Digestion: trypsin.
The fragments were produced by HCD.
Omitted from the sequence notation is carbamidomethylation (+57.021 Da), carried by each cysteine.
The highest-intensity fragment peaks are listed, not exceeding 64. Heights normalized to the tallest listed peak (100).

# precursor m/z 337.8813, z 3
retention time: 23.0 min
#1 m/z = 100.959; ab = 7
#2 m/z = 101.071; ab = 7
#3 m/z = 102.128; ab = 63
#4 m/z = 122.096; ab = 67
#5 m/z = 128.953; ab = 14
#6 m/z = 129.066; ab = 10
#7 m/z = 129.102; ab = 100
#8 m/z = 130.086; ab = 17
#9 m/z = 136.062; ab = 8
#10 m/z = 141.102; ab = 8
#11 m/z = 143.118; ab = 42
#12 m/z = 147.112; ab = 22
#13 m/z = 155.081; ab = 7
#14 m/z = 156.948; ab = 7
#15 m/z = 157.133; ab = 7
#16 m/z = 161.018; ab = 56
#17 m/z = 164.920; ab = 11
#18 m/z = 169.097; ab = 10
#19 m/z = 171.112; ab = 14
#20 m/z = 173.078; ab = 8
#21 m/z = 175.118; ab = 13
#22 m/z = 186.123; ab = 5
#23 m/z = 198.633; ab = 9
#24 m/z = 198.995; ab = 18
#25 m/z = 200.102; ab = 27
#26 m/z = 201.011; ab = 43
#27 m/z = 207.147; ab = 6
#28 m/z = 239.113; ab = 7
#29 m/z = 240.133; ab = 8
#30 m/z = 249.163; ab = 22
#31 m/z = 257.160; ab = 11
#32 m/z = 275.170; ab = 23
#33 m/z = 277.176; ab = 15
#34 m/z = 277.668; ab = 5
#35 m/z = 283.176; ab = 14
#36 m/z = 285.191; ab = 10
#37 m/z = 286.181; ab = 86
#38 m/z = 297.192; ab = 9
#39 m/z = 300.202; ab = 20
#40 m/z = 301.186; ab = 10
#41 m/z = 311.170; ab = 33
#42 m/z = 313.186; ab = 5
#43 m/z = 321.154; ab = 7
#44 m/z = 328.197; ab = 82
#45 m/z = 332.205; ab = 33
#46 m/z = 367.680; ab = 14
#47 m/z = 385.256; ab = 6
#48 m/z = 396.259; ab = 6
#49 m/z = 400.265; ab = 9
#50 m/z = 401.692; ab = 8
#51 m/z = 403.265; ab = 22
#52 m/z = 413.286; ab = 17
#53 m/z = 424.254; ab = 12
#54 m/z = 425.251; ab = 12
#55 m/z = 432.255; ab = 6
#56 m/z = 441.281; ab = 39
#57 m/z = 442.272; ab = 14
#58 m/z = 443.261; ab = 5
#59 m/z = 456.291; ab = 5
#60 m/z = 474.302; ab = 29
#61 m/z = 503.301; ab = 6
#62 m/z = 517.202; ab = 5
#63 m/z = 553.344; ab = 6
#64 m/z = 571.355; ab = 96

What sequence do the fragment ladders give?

The precursor sits at m/z 337.8813 with charge 3+, so the neutral mass is 1010.622 Da.

y series, read from the C-terminus, starting from water plus a proton (19.018):
y1 147.112: +128.094 = K
y(n) 275.170: +128.058 = a gap that could be Q, or A + G
y(n) 403.265: +128.095 = K
y(n) 474.302: +71.037 = A
y(n) 571.355: +97.053 = P
Going from the last y ion to the whole peptide (MH+): 440.27 = a stretch of undetermined residues

With a proton (1.007) as the starting point, the b ladder from the N-terminus reads:
b2 186.123: +185.116 = a gap that could be G + K
b3 257.160: +71.037 = A
b4 328.197: +71.037 = A
b5 441.281: +113.084 = L/I

What the steps support is <gap 185.116>AALPAK<gap 128.058>K; they leave the rest open. Leu and Ile weigh the same, so both are written L.

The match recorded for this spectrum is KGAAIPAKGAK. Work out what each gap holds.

The gap of 185.116 is KG, calculated 185.116.
The gap of 128.058 is GA, calculated 128.059.
The whole peptide comes to 1010.624 Da, against 1010.622 measured.

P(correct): 99%
Fragment annotation: [(147.112, "y1"), (275.170, "y3"), (403.265, "y4"), (474.302, "y5"), (571.355, "y6"), (286.181, "y6^2"), (442.272, "y10^2"), (186.123, "b2"), (257.160, "b3"), (328.197, "b4"), (441.281, "b5"), (129.102, "y1-H2O"), (130.086, "y1-NH3"), (385.256, "y4-H2O"), (277.668, "y6-NH3^2"), (169.097, "b2-NH3"), (240.133, "b3-NH3"), (311.170, "b4-NH3"), (424.254, "b5-NH3"), (300.202, "a4"), (413.286, "a5"), (332.205, "p-NH3^3"), (101.071, "int GA-CO"), (129.066, "int GA"), (200.102, "int GAA"), (297.192, "int PAK"), (313.186, "int GAAI"), (425.251, "int PAKGA")]